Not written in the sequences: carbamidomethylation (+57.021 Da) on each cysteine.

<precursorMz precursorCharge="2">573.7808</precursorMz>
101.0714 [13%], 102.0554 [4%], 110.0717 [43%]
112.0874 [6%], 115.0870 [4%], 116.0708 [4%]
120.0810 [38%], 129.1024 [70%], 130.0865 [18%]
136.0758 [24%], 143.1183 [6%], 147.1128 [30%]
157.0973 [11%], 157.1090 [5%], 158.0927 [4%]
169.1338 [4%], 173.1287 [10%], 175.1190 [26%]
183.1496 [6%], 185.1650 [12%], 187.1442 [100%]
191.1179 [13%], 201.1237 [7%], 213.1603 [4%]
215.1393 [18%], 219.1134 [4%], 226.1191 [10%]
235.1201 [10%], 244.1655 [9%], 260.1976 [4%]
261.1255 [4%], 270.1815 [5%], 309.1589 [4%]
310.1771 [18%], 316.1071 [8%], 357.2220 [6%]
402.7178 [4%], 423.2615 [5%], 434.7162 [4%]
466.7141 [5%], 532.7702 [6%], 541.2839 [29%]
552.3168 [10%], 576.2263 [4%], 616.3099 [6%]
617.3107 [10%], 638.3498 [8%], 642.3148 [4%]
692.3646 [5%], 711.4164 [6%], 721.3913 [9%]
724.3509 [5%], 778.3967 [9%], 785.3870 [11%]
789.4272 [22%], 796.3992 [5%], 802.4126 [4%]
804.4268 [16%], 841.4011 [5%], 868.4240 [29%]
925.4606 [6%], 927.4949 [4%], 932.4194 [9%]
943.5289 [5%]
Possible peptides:
* TLM[+15.9949]M[+15.9949]NTLYK [0.99]
PTMs: oxidation on M3 and oxidation on M4
Formula: C49H83N11O16S2
Matched intensity: 44%
Fragment annotation: a(2) (187.1442); y(1)-H2O (129.1024); y(1) (147.1128); y(7)-CH4SO (868.4240); imm Y (136.0758); y(1)-NH3 (130.0865); b(2) (215.1393); y(2) (310.1771); y(6) (785.3870); y(6)-CH4SO (721.3913); y(7) (932.4194); y(5) (638.3498); y(7)(2+) (466.7141); y(3) (423.2615); y(7)-CH4SO(2+) (434.7162)

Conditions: Organism(s): Homo sapiens. VCaP cells lysed in 5% SDS, trypsin digestion (S-trap), high-pH reverse phase fractionation into 6 fractions, 2 h nanoLC-MS/MS on Q Exactive Plus, label-free quantification with MaxQuant. Recorded for this sample: strain: VCaP; material: prostate cancer cell line. The digesting enzyme was trypsin. Spectra were acquired by HCD fragmentation; the instrument was Q Exactive Plus.